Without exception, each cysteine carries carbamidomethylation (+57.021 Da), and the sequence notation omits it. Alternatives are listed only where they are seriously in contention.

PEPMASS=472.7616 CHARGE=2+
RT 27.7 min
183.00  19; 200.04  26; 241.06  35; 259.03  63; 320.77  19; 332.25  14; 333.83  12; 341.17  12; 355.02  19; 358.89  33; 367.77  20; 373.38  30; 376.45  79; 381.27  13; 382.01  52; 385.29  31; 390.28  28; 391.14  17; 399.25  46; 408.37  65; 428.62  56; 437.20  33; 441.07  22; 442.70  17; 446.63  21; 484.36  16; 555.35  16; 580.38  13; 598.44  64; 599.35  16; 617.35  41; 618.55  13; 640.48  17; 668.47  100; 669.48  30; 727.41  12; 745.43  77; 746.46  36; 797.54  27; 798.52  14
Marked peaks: 390.28 (y3), 617.35 (y5), 745.43 (y6), 373.38 (y6++), 437.20 (y7++), 200.04 (b2), 484.36 (b4), 555.35 (b5), 668.47 (b6), 797.54 (b7), 399.25 (b7++), 727.41 (y6-H2O), 640.48 (a6), 669.48 (b6 isotope), 746.46 (y6 isotope), 798.52 (b7 isotope)
Proposed sequence: AQKRAIEE - confident, 99%
Modifications: none; Molecular formula: C39H69N13O14; Calculated monoisotopic mass: 943.5087 Da; Intensity explained: 43%; Cleavages seen: 7 of 7; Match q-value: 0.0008; Protein: Eukaryotic translation initiation factor 3 subunit A (tif32, O74760); Organism: Schizosaccharomyces pombe

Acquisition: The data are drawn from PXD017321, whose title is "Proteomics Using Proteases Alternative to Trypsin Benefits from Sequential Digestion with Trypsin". The origin of the sample is Schizosaccharomyces pombe OY26. The measurements used LTQ Orbitrap Elite as the mass spectrometer and CID for fragmentation. Low-resolution MS/MS; allow 0.5 m/z on fragment masses.